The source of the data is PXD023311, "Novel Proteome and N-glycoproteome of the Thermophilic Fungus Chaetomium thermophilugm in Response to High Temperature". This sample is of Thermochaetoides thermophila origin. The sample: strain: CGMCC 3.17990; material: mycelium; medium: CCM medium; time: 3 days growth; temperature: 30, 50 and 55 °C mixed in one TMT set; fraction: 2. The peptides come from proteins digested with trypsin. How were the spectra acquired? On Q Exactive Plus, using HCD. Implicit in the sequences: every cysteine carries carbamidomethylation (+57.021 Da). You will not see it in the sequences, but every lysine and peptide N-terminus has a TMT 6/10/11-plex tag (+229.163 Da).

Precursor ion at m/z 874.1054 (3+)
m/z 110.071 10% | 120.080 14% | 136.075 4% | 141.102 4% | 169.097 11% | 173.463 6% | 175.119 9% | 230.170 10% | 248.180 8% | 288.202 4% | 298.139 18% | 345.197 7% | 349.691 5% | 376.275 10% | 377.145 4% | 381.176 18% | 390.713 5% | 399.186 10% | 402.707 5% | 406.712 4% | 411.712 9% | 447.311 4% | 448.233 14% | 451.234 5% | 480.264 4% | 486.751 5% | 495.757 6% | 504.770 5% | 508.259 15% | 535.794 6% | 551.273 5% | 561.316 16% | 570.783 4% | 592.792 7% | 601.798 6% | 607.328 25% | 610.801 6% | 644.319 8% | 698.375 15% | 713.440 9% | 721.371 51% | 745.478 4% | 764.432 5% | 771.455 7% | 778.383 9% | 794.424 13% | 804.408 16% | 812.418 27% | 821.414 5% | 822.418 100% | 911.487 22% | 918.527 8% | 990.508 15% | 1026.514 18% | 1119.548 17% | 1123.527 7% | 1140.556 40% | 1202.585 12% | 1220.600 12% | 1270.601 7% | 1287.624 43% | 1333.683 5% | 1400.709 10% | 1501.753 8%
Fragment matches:
175.12	y1
288.20	y2
448.23	y3
561.32	y4
698.38	y5
349.69	y5^2
812.42	y6
406.71	y6^2
911.49	y7
1026.51	y8
1140.56	y9
570.78	y9^2
1287.62	y10
644.32	y10^2
1400.71	y11
1501.75	y12
345.20	b1
508.26	b2
607.33	b3
721.37	b4
822.42	b5
990.51	b7
1119.55	b8
1220.60	b9
1333.68	b10
1123.53	y9-NH3
1270.60	y10-NH3
804.41	b5-H2O
1202.59	b9-H2O
480.26	a2
794.42	a5
141.10	internal PA-CO
169.10	internal PA
298.14	internal PAE
377.15	internal FND
399.19	internal TPAE
110.07	imm(H)
120.08	imm(F)
136.08	imm(Y)
230.17	cleaved tag
Interpretation: DYVNTPAETLFNDVNHLCLR
Est. probability: 99%
Chemical formula: C112[13C]4H179N30[15N]O36S; Calculated monoisotopic mass: 2619.2954 Da; Matched intensity: 80%; Bonds covered: 18 of 19; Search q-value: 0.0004; Protein's organism: Chaetomium thermophilum; Measured neutral mass: 2619.294 Da; Order taken from the database: P6-A7